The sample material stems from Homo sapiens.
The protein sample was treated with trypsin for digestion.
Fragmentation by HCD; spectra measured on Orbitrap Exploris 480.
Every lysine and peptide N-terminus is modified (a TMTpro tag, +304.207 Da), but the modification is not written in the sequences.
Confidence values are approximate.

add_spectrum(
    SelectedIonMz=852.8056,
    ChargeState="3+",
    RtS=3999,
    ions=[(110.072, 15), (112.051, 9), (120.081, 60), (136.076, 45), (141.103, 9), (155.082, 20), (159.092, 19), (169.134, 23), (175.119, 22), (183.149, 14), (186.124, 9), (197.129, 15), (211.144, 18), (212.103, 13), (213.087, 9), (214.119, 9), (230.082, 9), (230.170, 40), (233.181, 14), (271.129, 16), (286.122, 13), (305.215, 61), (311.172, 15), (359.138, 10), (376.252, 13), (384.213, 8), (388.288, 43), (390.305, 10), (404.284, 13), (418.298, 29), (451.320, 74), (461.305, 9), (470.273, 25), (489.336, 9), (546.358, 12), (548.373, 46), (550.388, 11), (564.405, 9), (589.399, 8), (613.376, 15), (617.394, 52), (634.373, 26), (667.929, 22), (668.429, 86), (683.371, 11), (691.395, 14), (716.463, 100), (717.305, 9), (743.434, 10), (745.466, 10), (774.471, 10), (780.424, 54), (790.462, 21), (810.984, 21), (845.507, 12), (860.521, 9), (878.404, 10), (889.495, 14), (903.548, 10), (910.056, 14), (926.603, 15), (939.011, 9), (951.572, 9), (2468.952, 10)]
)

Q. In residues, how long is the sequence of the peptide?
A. 18 amino acid residues.

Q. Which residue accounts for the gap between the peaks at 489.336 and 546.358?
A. The gap comes to 57.022. The residue that fits is glycine (G), residue mass 57.021.

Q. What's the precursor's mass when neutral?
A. (m/z − 1.00728) × 3 = 2555.395 Da.

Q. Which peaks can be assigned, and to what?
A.
451.320,y1
683.371,y3
780.424,y4
376.252,b1
489.336,b2
546.358,b3
617.394,b4
716.463,b5
926.603,b7
589.399,a4
136.076,immonium Y
305.215,cleaved tag

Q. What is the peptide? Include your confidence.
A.
#1 AIGAVPLIQGEYM(+15.99)IPCEK: 99%

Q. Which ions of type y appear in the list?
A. y1, y3 and y4.